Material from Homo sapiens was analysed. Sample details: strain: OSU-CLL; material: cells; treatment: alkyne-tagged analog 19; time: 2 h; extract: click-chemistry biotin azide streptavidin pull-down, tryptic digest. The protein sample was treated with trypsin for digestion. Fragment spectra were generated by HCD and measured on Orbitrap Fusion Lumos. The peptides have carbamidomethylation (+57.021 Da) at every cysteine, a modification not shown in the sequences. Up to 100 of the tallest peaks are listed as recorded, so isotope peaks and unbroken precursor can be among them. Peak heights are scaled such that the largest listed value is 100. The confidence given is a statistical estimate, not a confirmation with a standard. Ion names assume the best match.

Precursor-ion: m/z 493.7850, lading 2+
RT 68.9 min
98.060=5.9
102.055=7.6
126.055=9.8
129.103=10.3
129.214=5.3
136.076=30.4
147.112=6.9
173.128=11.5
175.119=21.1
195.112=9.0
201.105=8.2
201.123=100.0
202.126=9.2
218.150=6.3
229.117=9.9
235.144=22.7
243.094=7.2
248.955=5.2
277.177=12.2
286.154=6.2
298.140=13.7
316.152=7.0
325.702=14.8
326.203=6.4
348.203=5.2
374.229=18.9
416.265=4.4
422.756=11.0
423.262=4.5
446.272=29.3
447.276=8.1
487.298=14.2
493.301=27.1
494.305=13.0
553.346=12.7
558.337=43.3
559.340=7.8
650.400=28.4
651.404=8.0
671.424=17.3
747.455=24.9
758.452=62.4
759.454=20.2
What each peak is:
m/z 175.12: y1 +R
m/z 416.27: y3 +LQ
m/z 487.30: y4 +A
m/z 558.34: y5 +A
m/z 671.42: y6 +L
m/z 758.45: y7 +S
m/z 229.12: b2 +DI
m/z 316.15: b3 +S
m/z 286.15: y2-NH3
m/z 298.14: b3-H2O
m/z 201.12: a2
m/z 202.13: a2+i
m/z 559.34: y5+i
m/z 759.45: y7+i
Hits:
1. DISLAALQR - confident, 99%
Modified residues: none
Backbone bonds with an ion: 6 of 8
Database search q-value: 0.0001
Residues whose order the peaks leave open: D1-I2, L7-Q8